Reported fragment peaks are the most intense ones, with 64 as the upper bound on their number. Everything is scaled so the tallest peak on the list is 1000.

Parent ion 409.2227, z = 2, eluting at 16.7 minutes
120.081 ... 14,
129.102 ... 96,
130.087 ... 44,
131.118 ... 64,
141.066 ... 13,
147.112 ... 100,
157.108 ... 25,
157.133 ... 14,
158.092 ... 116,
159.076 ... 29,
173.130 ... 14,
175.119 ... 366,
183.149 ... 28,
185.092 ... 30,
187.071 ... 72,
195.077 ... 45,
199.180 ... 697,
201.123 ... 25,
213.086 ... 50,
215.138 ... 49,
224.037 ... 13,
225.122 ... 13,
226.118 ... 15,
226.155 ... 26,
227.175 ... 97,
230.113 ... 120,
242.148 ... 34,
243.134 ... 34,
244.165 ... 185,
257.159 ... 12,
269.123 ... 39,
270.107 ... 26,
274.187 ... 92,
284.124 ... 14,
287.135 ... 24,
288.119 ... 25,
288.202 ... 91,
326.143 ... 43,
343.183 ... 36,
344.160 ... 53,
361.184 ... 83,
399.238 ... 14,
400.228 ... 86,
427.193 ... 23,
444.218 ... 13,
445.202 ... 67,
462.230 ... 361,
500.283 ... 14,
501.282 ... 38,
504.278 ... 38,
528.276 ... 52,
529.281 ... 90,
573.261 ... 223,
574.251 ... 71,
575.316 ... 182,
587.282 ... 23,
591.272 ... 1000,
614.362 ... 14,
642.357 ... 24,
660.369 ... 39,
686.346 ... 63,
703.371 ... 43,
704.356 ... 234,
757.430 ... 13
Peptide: LIETGER (confidence 0.99)
Mods: none; Monoisotopic mass: 816.4341 Da; Precursor error: -4.0 ppm; Explained intensity: 66%; Bonds covered: 5 of 6; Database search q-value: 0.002; From protein: Transcription and mRNA export factor ENY2 (Eny2, Q9JIX0); Observed mass: 816.431 Da
Peak assignments: int TG-H2O at 141.066 | y1-H2O at 157.108 | y1-NH3 at 158.092 | int TG at 159.076 | y1 at 175.119 | int GE at 187.071 | a2 at 199.180 | int IE-CO at 215.138 | int IE-H2O at 225.122 | b2 at 227.175 | int IE at 243.134 | int ETG-H2O at 270.107 | y2-NH3 at 287.135 | int ETG at 288.119 | y3-NH3 at 344.160 | y3 at 361.184 | y4-H2O at 444.218 | y4-NH3 at 445.202 | y4 at 462.230 | y5-H2O at 573.261 | y5-NH3 at 574.251 | y5 at 591.272 | y6-H2O at 686.346 | y6 at 704.356

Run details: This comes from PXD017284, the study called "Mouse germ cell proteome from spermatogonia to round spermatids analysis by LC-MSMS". Species of origin: Mus musculus. Experimental condition: material: male germ cells; time: round spermatids; fraction: fraction 1. Proteins were proteolysed with trypsin. The instrument was Q Exactive HF, and the fragmentation method was HCD.